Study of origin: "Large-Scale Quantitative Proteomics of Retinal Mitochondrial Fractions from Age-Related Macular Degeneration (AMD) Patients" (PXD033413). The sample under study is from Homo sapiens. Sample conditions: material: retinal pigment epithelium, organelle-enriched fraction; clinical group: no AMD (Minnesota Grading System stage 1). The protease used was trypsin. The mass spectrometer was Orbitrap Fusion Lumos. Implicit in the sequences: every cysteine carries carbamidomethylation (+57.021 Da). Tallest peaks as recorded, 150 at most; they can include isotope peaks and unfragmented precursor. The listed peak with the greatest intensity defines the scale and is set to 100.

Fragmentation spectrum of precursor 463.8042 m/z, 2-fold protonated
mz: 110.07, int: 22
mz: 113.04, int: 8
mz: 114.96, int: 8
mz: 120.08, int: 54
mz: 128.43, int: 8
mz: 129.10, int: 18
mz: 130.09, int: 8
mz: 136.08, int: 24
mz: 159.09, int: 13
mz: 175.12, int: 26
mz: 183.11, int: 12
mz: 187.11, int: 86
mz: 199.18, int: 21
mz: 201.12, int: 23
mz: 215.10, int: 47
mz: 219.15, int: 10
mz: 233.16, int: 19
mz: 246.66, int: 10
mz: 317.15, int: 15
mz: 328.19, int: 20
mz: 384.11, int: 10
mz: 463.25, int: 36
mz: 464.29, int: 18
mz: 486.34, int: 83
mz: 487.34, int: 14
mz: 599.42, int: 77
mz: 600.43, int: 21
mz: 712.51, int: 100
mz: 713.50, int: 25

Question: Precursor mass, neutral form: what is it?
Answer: In daltons, 925.594, from (m/z − 1.00728) × 2.

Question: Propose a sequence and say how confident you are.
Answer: DVLIVLVR
Probability: 99%
Competing matches: none in contention

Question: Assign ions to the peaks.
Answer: 175.12 y1 | 486.34 y4 | 599.42 y5 | 712.51 y6 | 215.10 b2 | 328.19 b3 | 187.11 a2 | 600.43 y5 iso1 | 713.50 y6 iso1

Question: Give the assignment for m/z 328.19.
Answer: At m/z 328.19: b3, corresponding to the first 3 residues (DVL), charge 1+.

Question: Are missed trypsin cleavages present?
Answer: None.

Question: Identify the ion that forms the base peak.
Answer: The annotation at m/z 712.51 is y6, which stands for the last 6 residues (LIVLVR), charge 1+.